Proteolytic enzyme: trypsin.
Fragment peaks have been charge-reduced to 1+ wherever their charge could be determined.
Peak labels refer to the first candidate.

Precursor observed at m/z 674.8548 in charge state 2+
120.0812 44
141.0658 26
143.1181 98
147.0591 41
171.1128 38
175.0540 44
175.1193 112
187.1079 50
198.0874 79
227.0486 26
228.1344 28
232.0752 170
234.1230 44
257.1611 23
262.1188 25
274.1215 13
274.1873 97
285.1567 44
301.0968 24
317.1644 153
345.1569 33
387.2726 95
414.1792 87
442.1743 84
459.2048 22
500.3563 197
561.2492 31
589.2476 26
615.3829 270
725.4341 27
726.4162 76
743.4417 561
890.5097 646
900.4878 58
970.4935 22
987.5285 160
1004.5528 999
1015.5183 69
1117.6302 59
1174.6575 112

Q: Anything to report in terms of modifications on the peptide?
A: No reportable modification.

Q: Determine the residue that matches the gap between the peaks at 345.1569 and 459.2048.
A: Gap: 114.0479 | Match: asparagine (N) | Residue mass: 114.0429

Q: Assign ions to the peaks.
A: 175.1193: y1, 274.1873: y2, 387.2726: y3, 500.3563: y4, 615.3829: y5, 743.4417: y6, 890.5097: y7, 1004.5528: y8, 1117.6302: y9, 1174.6575: y10, 175.0540: b2, 232.0752: b3, 345.1569: b4, 459.2048: b5, 257.1611: y2-17, 725.4341: y6-18, 726.4162: y6-17, 987.5285: y8-17, 442.1743: b5-17, 589.2476: b6-17, 147.0591: a2, 317.1644: a4, 143.1181: int GL-28, 171.1128: int GL, 228.1344: int LN, 234.1230: int NF-28, 262.1188: int NF, 274.1215: int CGL, 285.1567: int GLN, 120.0812: immonium F

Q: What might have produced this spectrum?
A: ACGLNFQDLIVR
Probability: 0.99

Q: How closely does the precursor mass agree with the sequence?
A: Theoretical m/z 674.8557; mass error -1.4 ppm.